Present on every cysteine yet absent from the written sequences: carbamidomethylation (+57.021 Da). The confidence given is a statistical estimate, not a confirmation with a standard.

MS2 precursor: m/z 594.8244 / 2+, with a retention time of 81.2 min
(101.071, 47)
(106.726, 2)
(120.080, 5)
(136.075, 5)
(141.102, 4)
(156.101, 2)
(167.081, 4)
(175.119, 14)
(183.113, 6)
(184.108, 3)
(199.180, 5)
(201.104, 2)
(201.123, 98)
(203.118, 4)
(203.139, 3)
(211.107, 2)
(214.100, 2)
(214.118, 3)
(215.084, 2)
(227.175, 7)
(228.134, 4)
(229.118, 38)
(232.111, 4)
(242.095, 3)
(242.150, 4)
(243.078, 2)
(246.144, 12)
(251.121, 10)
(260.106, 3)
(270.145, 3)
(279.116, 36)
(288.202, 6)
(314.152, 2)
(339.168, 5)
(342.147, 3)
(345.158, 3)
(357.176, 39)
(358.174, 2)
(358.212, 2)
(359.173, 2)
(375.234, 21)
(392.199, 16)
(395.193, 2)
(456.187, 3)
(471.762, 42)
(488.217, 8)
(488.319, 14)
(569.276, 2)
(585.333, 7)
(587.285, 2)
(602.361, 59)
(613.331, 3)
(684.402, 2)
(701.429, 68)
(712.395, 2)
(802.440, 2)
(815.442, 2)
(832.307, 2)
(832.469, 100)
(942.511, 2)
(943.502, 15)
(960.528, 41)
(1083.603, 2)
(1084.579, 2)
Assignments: y1 at 175.12, y2 at 288.20, y3 at 375.23, y4 at 488.32, y5 at 602.36, y6 at 701.43, y7 at 832.47, y8 at 960.53, b2 at 229.12, b3 at 357.18, b4 at 488.22, b5 at 587.29, y3-NH3 at 358.21, y5-NH3 at 585.33, y6-NH3 at 684.40, y7-NH3 at 815.44, y8-H2O at 942.51, y8-NH3 at 943.50, y8-H2O++ at 471.76, b2-H2O at 211.11, b3-H2O at 339.17, b5-H2O at 569.28, a2 at 201.12, internal VN at 214.12, internal NL at 228.13, internal QM-CO at 232.11, internal LQ at 242.15, internal QM at 260.11, internal MVN at 345.16, internal QMV at 359.17, imm Q at 101.07
Match: DLQMVNLSLR
ID confidence: high, 99%
Mods: none | Chemical formula: C50H89N15O16S | Backbone bonds with an ion: 8 of 9 | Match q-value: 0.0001 | From protein: Prohibitin (AXG93_673s1370, A0A176WIB1) | Species: Marchantia polymorpha | Precursor neutral mass: 1187.634 Da

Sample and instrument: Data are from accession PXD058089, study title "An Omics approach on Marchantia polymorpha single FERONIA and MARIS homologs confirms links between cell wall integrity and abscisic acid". Sample species: Marchantia polymorpha. Sample details: run type: fraction series; material: thallus with rhizoids; pooled conditions: Tak-1, Tak-2, Mpfer-1, Mpmri-1; extract: strong cation exchange fractionation; fraction: SCX fraction 5. Protease for the digest: trypsin. MS/MS on Q Exactive Plus, fragmentation by HCD.